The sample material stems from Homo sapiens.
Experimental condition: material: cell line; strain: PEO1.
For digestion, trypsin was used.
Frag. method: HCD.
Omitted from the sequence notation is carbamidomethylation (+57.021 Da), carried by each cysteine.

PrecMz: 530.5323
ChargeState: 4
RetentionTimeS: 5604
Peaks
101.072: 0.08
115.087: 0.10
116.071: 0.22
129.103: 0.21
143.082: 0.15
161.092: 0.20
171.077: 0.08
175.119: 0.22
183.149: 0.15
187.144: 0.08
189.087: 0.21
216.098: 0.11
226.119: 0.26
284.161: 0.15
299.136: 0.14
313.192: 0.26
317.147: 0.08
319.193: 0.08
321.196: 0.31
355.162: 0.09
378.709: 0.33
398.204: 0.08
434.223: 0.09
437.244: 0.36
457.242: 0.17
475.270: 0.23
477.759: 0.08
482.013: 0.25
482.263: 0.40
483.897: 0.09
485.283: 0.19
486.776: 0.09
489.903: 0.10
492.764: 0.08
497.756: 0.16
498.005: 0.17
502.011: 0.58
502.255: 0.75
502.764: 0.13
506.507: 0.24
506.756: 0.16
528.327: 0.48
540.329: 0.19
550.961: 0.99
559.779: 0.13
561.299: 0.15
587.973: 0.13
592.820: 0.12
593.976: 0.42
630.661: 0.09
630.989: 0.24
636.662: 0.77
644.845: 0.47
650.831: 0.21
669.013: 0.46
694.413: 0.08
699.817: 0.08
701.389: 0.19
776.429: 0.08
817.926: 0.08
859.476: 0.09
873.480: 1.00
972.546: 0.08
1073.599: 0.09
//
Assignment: LPQEPGREQVVEDRPVGGR as its M+1 isotope 0.90
Monoisotopic mass: 2117.0978 Da; Matched intensity: 33%; Bonds covered: 9 of 18; Protein match: Golgi membrane protein 1 (GOLM1, Q8NBJ4); Measured neutral mass: 2118.100 Da (M+1 peak)
Ion assignments: 101.072 imm(Q); 175.119 y1; 183.149 a2; 321.196 y6^2; 355.162 PQE internal; 378.709 y7^2; 434.223 y8-18^2; 485.283 y5; 492.764 y9^2; 502.011 y18^4; 550.961 y15^3; 593.976 y16^3; 636.662 y17^3; 669.013 y18^3